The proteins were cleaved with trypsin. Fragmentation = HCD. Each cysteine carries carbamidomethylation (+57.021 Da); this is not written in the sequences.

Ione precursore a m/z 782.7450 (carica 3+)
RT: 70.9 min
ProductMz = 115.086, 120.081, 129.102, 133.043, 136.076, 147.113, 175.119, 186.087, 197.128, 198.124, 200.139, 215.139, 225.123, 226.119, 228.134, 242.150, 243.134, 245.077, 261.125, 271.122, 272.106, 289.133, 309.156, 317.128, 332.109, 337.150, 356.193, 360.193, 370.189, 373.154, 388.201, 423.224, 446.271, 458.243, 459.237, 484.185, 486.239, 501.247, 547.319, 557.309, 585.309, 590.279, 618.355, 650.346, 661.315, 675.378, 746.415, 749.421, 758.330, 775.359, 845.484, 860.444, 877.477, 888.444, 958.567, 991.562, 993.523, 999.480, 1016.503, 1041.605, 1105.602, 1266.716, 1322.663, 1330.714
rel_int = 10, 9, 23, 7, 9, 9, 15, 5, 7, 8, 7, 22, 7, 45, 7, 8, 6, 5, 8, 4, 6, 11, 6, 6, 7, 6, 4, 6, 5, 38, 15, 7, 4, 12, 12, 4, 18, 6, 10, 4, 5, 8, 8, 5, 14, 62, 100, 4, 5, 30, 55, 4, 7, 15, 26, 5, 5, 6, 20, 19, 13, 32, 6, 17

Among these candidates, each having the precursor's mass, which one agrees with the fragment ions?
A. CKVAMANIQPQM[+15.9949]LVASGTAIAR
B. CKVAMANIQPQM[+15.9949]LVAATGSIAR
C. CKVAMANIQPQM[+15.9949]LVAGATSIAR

C, i.e. CKVAMANIQPQM[+15.9949]LVAGATSIAR. Matching b and y ions: 15 for A, 16 for B and 18 for C.

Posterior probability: 99%
Explained peaks:
- 746.42: y8
- 675.38: y7
- 845.48: y9
- 226.12: int(QP)
- 373.15: int(PQM[+15.9949])
- 1266.72: y13-CH4SO
- 775.36: b7
- 958.57: y10
- 1016.50: b9
- 1041.61: y11-CH4SO
- 486.24: int(PQM[+15.9949]L)
- 1330.71: y13
- 175.12: y1
- 388.20: b3
- 888.44: b8
- 661.32: b6
- 1105.60: y11
- 459.24: b4
- 289.13: b2
- 547.32: y5
- 242.15: int(IQ)
- 618.36: y6
- 590.28: b5
- 198.12: int(QP-CO)
- 261.13: int(M[+15.9949]L)
- 228.13: int(NI)
- 133.04: a1
- 200.14: int(NI-CO)
- 999.48: b9-NH3
- 272.11: b2-NH3
- 317.13: int(MAN)
- 360.19: int(M[+15.9949]LV)
- 186.09: int(AN)
- 758.33: b7-NH3
- 585.31: int(PQM[+15.9949]LV)
- 370.19: b3-H2O
- 446.27: y4
- 356.19: int(NIQ)
- 271.12: b2-H2O
- 860.44: a8